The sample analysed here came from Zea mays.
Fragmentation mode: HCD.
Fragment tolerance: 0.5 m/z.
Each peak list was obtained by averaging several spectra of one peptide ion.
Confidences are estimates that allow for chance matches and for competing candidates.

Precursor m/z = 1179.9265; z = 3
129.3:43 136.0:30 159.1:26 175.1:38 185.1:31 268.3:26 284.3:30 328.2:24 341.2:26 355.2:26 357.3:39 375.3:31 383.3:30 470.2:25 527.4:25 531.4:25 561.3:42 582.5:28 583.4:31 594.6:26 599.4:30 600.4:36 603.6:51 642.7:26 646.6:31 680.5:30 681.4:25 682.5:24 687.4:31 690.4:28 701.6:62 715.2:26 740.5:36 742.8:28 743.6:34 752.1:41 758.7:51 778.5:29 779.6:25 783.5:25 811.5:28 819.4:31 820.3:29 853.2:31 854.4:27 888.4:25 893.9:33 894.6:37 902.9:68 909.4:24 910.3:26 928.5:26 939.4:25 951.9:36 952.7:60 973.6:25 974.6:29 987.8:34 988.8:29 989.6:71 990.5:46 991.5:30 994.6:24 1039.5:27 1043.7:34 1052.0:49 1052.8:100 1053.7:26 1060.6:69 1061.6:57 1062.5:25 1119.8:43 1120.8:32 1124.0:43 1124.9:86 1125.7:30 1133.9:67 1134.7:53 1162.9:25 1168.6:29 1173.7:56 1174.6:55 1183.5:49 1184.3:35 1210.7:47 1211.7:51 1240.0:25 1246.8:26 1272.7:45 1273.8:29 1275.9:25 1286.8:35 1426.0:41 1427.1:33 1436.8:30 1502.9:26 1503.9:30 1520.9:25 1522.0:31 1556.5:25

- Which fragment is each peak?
  375.3 [y3 +NNK], 561.3 [y4 +W], 690.4 [y5 +E], 819.4 [y6 +E], 989.6 [y8 +GI], 1060.6 [y9 +A], 1173.7 [y10 +I], 1272.7 [y11 +V], 1503.9 [y28^2+], 740.5 [b6], 811.5 [b7 +A], 974.6 [b8 +Y], 531.4 [b9^2+ +S], 603.6 [b11^2+ +SG], 1520.9 [b14 +ITT], 853.2 [b16^2+ +PS], 902.9 [b17^2+ +V], 987.8 [b19^2+ +VA], 1133.9 [b21^2+ +EY], 1183.5 [b22^2+ +V], 1240.0 [b23^2+ +I], 1502.9 [b14-H2O], 357.3 [a3 or y3-H2O], 1052.0 [b20^2+ or y29^3+], 159.1 [imm(W)], 990.5 [y8 isotope], 1273.8 [y11 isotope]

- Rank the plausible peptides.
  1. IRDFAHAYSSGITTPSVVAEYVIAGIEEWNNK (very strong)

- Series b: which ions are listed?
  b6, b7, b8, b9, b11, b14, b16, b17, b19, b21, b22 and b23.

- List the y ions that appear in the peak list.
  y3, y4, y5, y6, y8, y9, y10, y11 and y28.

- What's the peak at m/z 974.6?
  m/z 974.6 represents b8, namely the first 8 residues (IRDFAHAY), charge 1+.